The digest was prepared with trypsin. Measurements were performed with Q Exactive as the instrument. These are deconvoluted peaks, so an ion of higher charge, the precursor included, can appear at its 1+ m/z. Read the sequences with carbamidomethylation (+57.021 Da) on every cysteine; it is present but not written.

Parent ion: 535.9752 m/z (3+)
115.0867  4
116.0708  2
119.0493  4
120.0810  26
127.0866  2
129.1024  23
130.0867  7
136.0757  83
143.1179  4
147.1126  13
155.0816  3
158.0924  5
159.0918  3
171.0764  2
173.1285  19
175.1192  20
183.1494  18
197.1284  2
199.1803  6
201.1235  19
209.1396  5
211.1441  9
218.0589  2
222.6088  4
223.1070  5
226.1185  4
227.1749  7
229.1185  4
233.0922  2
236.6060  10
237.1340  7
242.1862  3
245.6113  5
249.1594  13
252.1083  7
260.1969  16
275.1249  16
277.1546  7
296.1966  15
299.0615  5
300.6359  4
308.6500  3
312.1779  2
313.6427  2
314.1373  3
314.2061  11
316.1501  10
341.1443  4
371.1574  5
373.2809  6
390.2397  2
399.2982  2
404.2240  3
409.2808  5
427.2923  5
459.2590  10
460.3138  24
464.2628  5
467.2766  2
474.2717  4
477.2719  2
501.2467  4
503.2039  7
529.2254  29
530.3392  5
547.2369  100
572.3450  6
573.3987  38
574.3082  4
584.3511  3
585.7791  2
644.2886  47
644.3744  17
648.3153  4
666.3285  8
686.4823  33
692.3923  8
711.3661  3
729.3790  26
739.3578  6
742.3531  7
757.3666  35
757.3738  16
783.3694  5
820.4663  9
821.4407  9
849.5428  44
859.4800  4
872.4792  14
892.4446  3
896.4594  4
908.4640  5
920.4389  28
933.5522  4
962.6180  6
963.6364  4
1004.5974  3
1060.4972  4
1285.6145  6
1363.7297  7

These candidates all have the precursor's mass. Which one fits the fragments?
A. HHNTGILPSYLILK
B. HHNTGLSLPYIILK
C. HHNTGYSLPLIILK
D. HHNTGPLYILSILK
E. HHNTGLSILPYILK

Candidate D: HHNTGPLYILSILK. Tally of matched b and y ions: 7 for A, 7 for B, 7 for C, 15 for D and 7 for E.

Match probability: 0.99
Ion assignments: int(GP-CO) = 127.09 | y1-H2O = 129.10 | y1-NH3 = 130.09 | imm. Y = 136.08 | y1 = 147.11 | int(GP) = 155.08 | int(LS-CO) = 173.13 | int(PL-CO) = 183.15 | int(IL-CO) = 199.18 | int(LS) = 201.12 | int(PL) = 211.14 | int(IL) = 227.17 | b4-H2O++ = 236.61 | y2-H2O = 242.19 | b4++ = 245.61 | int(LY-CO) = 249.16 | int(HN) = 252.11 | y2 = 260.20 | b2 = 275.12 | int(LY) = 277.15 | int(ILS-H2O) = 296.20 | b6-H2O++ = 313.64 | b6-NH3++ = 314.14 | int(ILS) = 314.21 | b3-H2O = 371.16 | y3 = 373.28 | int(LYI) = 390.24 | int(ILSI) = 427.29 | y4 = 460.31 | int(YILS) = 477.27 | b5-H2O = 529.23 | y9++ = 530.34 | b5 = 547.24 | y5 = 573.40 | b6 = 644.29 | y6 = 686.48 | a7 = 729.38 | b7-H2O = 739.36 | b7 = 757.37 | y7 = 849.54 | a8 = 892.44 | b8 = 920.44 | y8 = 962.62